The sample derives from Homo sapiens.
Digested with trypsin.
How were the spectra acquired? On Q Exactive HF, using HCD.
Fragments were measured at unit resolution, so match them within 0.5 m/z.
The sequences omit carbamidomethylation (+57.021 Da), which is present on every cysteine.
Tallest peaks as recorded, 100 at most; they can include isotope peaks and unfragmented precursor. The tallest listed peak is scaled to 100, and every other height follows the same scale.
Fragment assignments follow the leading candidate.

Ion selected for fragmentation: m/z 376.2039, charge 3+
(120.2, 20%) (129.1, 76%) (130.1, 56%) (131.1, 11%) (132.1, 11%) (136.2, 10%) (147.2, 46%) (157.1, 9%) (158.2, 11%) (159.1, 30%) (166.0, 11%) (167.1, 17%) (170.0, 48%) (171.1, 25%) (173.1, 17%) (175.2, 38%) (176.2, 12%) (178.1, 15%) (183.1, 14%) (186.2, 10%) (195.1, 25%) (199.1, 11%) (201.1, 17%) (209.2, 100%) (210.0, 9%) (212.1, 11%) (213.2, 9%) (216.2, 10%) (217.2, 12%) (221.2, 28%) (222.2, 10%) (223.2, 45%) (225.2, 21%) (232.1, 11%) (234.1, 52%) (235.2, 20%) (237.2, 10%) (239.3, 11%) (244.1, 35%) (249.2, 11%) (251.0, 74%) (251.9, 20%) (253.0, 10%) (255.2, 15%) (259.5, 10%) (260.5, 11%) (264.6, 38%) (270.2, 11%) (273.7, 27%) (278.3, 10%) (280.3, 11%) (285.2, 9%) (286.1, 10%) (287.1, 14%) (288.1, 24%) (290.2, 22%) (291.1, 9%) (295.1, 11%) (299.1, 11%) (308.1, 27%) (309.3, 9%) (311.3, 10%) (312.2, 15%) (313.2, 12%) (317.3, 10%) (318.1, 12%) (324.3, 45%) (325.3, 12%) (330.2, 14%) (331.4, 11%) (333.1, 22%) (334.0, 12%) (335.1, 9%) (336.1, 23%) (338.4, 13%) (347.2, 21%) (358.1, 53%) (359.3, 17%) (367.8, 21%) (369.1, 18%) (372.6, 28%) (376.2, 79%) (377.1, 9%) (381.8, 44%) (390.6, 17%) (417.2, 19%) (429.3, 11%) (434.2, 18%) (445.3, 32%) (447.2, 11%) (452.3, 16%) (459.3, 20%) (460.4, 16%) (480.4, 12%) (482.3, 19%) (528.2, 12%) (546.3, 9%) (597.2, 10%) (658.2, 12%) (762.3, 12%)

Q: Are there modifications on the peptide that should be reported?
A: None to report.

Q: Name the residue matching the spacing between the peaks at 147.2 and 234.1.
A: gap=86.9; residue=serine (S); residue mass=87.0

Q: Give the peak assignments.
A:
147.2	y1
234.1	y2
434.2	y4
251.0	b2
308.1	b3
445.3	b4
546.3	b5
390.6	b7++
447.2	b8++
129.1	y1-H2O
223.2	a2 or b4++
347.2	y3 or b6++

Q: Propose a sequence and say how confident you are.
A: HLGHTFSLSK (prob. 0.99)